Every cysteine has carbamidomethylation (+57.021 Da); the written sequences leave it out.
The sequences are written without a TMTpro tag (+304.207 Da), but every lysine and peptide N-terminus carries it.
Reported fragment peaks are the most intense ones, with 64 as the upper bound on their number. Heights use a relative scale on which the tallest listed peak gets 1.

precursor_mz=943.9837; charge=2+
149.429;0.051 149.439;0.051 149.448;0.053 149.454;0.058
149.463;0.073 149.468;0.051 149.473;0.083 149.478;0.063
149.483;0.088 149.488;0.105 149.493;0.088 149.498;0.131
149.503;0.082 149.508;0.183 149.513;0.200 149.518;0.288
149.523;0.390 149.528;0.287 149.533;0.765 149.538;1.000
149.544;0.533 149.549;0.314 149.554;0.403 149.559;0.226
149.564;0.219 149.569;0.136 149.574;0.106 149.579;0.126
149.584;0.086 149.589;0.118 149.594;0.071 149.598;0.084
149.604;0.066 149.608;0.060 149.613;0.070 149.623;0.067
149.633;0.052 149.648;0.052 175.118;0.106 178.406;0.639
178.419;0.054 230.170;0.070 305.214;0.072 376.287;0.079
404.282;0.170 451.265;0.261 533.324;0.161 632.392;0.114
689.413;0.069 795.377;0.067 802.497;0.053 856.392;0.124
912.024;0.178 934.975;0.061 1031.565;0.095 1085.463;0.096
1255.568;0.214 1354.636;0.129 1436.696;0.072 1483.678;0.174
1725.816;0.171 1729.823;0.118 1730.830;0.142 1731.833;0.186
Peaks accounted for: y1+ = 175.118 | whole tag = 305.214 | a1+ = 376.287 | b1+ = 404.282 | y3+ = 451.265 | b2+ = 533.324 | b3+ = 632.392 | b4+ = 689.413 | b5+ = 802.497 | precursor-H2O++ = 934.975 | y9+ = 1085.463 | y11+ = 1255.568 | y12+ = 1354.636 | b11+ = 1436.696 | y13+ = 1483.678
Call: VEVGLSSCQGDYIR (99%)
Mods: only the fixed ones
Chemical formula: C74[13C]7H132N20[15N]2O27S
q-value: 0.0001
Organism: Homo sapiens
Residues whose order the peaks leave open: S6-D11, Y12-I13

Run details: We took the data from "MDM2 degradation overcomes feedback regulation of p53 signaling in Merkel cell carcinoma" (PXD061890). The sample analysed here came from Homo sapiens. Protease for the digest: trypsin. The mass spectrometer used was Orbitrap Fusion Lumos, with HCD as the fragmentation method.